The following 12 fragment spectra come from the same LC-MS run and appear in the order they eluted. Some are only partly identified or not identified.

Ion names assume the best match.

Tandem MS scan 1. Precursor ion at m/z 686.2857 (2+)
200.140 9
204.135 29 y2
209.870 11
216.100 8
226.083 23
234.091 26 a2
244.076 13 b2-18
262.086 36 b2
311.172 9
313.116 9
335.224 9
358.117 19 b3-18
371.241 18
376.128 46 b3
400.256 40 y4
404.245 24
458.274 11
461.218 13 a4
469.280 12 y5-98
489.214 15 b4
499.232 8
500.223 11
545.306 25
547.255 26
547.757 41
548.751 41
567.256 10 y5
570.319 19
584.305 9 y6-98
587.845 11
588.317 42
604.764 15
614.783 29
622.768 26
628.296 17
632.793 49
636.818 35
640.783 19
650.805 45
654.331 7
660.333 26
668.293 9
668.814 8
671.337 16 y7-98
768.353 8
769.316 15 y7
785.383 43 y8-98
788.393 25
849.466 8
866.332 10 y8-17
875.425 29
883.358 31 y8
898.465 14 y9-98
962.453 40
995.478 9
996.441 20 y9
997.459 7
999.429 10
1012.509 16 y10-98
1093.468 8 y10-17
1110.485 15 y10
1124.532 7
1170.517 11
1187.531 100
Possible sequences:
- C[Carbamidomethyl]TNINSDS[Phospho]PVGK: very strong
Precursor mass error: +2.3 ppm
Species: Homo sapiens

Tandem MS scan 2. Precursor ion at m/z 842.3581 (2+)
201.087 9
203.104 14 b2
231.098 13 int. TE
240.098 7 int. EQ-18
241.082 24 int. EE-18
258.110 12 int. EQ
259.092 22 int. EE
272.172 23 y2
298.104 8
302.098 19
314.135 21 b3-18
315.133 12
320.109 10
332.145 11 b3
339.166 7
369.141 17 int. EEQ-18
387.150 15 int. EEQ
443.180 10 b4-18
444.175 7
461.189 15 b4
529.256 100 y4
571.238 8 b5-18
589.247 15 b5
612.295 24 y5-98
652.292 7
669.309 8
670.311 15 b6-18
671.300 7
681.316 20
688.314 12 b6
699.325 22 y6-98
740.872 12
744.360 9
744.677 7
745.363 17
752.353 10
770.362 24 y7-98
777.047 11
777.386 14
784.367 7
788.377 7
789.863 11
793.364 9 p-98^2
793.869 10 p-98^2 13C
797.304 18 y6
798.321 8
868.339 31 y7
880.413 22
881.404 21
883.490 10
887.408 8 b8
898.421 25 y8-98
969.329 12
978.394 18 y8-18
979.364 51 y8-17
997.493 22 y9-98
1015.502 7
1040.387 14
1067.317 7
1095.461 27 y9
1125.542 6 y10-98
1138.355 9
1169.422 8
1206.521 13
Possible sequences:
- TTEEQVQAST[Phospho]PC[Carbamidomethyl]PR: strong
Precursor mass error: +2.7 ppm
Species: Homo sapiens

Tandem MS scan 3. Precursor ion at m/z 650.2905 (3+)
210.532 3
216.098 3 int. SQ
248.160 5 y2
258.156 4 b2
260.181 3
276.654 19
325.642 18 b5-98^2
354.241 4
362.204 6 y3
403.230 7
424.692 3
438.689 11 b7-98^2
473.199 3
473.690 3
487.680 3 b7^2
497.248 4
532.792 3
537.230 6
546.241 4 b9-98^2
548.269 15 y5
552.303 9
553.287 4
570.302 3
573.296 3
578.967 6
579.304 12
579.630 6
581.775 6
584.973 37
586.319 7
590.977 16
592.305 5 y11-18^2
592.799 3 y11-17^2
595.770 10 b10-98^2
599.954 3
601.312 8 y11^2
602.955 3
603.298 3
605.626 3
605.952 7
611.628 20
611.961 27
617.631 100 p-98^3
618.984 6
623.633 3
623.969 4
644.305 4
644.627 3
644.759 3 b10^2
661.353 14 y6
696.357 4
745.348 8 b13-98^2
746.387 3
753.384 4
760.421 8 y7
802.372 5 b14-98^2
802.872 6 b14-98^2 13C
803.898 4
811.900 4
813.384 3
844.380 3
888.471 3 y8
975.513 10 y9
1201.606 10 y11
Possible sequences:
- TRS[Phospho]RS[Phospho]PESQVIGENTK: strong
- T[Phospho]RSRS[Phospho]PESQVIGENTK: very weak
Precursor mass error: +2.3 ppm
Species: Homo sapiens

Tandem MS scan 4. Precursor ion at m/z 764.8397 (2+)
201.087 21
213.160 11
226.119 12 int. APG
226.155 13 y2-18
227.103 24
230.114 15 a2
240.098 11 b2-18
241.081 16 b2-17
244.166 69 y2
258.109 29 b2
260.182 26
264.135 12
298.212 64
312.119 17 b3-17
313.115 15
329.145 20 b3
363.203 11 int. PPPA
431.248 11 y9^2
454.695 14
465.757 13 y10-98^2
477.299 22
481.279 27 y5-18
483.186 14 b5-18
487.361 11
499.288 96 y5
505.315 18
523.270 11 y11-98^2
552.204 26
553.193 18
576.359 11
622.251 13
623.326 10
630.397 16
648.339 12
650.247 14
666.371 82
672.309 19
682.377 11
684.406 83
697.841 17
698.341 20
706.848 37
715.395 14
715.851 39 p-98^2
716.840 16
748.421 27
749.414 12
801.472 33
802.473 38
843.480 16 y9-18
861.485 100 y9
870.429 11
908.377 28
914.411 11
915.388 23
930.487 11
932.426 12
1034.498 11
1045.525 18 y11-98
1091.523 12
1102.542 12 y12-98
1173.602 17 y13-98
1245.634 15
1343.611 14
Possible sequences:
- QEAGDS[Phospho]PPPAPGTPK: very strong
Precursor mass error: +2.7 ppm
Species: Homo sapiens

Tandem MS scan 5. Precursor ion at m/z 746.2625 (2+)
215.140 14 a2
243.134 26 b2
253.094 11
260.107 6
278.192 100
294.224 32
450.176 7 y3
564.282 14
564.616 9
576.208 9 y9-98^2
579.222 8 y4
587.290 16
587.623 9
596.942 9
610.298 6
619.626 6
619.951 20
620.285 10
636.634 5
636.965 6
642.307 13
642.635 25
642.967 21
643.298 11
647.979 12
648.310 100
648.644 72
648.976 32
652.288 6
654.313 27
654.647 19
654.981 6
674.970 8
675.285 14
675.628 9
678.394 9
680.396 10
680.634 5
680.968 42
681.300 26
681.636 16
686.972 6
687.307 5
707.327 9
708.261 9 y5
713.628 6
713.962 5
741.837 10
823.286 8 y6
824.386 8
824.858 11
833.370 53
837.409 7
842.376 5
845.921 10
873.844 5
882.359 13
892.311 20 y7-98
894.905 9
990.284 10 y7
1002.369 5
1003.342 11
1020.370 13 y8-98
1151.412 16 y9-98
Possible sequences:
- LEMQS[Phospho]DEEC[Carbamidomethyl]DR: strong
Precursor mass error: +3.3 ppm
Species: Homo sapiens

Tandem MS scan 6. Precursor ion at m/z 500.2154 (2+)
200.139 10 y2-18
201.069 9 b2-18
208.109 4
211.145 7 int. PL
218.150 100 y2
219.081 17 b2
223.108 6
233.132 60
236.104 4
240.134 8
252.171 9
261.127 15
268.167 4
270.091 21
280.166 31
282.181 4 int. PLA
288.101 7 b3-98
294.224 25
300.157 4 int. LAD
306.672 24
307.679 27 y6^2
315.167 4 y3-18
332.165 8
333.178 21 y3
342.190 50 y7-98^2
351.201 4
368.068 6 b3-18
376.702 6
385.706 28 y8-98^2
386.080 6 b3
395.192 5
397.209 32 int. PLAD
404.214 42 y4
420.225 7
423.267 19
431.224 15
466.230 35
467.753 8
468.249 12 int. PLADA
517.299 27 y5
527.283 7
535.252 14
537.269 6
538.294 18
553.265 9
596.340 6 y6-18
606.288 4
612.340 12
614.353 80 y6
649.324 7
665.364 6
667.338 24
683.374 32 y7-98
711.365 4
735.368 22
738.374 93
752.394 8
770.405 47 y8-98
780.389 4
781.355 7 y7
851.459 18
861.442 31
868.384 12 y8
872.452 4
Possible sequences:
- MSS[Phospho]PLADAK: very strong
Precursor mass error: +1.8 ppm
Species: Homo sapiens

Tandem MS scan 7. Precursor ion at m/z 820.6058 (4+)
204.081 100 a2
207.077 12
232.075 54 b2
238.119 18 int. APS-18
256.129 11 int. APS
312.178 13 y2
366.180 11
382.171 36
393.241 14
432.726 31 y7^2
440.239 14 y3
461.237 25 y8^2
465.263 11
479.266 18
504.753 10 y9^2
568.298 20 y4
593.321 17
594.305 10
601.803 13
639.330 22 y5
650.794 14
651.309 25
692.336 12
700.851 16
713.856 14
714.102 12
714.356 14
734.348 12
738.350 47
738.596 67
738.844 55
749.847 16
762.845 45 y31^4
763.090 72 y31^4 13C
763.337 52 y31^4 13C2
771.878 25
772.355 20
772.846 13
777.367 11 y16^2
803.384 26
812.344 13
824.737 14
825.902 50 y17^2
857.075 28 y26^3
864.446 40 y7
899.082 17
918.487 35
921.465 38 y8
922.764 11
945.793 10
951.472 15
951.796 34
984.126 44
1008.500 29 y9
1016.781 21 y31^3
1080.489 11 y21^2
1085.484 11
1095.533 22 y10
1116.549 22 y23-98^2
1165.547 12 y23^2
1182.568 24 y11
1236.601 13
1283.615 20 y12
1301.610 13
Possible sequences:
- C[Carbamidomethyl]APSAGS[Phospho]PAAAVGRES[Phospho]PGAAATSSSGPQAQQHR: moderate
- C[Carbamidomethyl]APS[Phospho]AGSPAAAVGRES[Phospho]PGAAATSSSGPQAQQHR: very weak
Species: Homo sapiens

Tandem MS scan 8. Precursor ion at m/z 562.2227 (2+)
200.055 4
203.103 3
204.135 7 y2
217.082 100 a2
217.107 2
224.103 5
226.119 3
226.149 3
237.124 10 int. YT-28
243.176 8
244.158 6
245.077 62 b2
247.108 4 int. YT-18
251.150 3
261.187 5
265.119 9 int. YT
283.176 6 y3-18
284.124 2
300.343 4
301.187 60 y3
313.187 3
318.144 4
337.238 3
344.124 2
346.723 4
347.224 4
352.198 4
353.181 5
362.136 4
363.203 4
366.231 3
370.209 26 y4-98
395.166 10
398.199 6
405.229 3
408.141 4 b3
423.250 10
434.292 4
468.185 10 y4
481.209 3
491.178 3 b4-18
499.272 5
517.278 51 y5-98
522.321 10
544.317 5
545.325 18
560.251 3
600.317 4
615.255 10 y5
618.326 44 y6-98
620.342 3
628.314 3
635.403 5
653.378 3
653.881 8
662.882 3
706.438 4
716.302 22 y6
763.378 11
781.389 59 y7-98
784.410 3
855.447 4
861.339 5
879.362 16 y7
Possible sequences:
- DEYTFS[Phospho]PGK: very strong
Precursor mass error: +3.4 ppm
Species: Homo sapiens

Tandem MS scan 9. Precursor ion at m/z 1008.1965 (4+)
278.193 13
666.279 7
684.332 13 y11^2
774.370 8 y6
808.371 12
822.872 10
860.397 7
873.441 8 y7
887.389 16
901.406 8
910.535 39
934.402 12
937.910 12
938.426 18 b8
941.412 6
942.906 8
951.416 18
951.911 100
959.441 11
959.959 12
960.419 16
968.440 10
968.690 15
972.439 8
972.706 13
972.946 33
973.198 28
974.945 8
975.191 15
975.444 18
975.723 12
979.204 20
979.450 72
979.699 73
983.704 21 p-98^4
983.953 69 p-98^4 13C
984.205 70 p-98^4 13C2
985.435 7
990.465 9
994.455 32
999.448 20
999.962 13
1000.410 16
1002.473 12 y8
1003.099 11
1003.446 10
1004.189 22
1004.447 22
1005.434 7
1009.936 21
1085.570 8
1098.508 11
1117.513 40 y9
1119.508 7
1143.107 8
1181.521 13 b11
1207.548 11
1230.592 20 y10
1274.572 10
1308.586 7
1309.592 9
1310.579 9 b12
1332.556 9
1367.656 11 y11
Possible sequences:
- KELNSNHDGADETS[Phospho]EKEQQEAIEHIDEVQNEIDR: weak
- KELNSNHDGADET[Phospho]SEKEQQEAIEHIDEVQNEIDR: very weak
Species: Homo sapiens

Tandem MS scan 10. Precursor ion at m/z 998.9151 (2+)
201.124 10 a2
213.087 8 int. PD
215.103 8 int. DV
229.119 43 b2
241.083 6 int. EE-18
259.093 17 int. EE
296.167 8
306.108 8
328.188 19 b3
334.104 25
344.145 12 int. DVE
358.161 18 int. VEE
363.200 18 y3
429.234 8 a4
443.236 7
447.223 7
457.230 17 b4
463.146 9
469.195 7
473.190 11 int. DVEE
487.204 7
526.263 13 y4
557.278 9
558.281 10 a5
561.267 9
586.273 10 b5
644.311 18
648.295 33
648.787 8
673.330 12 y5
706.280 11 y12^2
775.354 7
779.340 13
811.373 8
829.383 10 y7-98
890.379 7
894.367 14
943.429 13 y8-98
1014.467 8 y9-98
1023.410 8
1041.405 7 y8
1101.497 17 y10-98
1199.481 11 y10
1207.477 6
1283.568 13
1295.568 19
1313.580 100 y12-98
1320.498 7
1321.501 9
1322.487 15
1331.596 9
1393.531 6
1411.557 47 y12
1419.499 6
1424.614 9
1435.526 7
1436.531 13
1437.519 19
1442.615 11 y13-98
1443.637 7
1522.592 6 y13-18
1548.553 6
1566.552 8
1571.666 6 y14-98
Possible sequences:
- LDVEEPDSANSS[Phospho]FYSTR: moderate
- LDVEEPDSANS[Phospho]SFYSTR: very weak
Species: Homo sapiens

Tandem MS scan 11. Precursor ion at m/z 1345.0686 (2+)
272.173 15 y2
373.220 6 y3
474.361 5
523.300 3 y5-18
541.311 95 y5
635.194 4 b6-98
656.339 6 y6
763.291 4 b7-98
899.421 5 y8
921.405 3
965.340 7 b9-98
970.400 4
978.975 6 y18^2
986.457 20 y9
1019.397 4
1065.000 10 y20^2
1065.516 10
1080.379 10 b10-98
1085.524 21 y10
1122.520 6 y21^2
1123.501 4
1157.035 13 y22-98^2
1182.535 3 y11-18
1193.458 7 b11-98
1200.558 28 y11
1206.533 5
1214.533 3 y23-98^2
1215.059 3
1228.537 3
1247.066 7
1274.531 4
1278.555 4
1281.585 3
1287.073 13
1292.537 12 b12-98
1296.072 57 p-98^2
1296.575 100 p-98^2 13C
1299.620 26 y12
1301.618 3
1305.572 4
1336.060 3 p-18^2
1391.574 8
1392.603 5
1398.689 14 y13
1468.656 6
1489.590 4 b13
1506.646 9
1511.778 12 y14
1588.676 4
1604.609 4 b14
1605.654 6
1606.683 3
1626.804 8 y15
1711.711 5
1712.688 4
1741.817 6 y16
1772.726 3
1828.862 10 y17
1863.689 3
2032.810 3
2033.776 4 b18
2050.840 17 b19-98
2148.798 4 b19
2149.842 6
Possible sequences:
- YDS[Phospho]DGDKSDDLVVDVSNEDPATPR: very strong
Precursor mass error: +5.6 ppm
Species: Homo sapiens

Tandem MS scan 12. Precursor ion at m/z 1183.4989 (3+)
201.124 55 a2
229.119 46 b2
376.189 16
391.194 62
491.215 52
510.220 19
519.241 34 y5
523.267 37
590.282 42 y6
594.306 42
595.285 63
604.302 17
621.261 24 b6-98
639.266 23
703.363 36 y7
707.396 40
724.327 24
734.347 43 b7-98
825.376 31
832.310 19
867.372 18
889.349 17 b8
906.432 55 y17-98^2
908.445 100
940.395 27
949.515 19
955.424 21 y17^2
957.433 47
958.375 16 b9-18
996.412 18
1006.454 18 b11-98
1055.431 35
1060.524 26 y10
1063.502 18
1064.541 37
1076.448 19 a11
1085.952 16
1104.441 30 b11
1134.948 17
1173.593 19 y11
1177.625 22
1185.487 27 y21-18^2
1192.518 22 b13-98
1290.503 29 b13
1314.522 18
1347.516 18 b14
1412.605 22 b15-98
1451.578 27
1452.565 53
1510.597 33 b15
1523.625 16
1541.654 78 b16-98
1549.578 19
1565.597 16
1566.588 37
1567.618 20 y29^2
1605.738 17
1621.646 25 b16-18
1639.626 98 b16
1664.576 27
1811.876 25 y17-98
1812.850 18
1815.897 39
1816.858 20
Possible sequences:
- LDDAHS[Phospho]LGSGAGEGYEPIS[Phospho]DDELDEILAGDAEK: strong
- LDDAHSLGS[Phospho]GAGEGYEPIS[Phospho]DDELDEILAGDAEK: very weak
Precursor mass error: +8.7 ppm
Species: Homo sapiens

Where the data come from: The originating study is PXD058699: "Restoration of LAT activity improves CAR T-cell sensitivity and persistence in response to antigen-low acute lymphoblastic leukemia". This sample is of Homo sapiens origin. SDS/TCEP lysis, SP3 digestion with Lys-C/trypsin, TiO2 then Fe-NTA phosphopeptide enrichment, high-pH C18 fractionation into 12 concatenated fractions; SILAC (light/medium/heavy) analysed on Q Exactive HF-X. Sample details: strain: Jurkat (CD22BBz CAR clone) co-incubated with NALM6; material: cells; time: 15 min co-incubation; extract: phosphopeptides (TiO2 and Fe-NTA enrichment); fraction: high pH fraction 6. The proteins were cleaved with trypsin. Fragment spectra were generated by HCD and measured on Q Exactive HF-X.